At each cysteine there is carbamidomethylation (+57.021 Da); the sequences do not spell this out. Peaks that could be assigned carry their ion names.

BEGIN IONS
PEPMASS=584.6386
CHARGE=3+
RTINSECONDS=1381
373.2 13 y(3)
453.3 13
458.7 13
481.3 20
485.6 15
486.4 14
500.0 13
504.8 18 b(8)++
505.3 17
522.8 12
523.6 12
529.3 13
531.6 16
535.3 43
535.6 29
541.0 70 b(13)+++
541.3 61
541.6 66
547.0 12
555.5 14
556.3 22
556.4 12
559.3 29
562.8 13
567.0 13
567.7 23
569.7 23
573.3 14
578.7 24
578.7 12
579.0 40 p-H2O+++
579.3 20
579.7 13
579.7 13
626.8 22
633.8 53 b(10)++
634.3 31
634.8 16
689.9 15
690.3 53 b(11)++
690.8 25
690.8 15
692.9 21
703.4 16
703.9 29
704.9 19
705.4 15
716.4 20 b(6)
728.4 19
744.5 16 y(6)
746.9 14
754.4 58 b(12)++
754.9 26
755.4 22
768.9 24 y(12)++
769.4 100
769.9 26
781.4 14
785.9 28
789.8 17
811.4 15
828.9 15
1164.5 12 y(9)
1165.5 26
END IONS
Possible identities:
  SQKEDKYEEEIKIL (99%)
Modifications: none
Intensity explained: 25%
Backbone bonds with an ion: 8 of 13
Source protein: Tropomyosin alpha-3 chain (TPM3, P06753)
Organism: Homo sapiens
Order not shown by the fragments: S1-Q2, K3-D5, Y7-E8

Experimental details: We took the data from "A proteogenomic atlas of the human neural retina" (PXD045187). Sample from Homo sapiens. Conditions of this sample: material: neural retina; clinical group: healthy (no visual impairment). Proteolysis: chymotrypsin. For these measurements the instrument was timsTOF Pro 2. Fragment masses are of low resolution, good to about 0.5 m/z.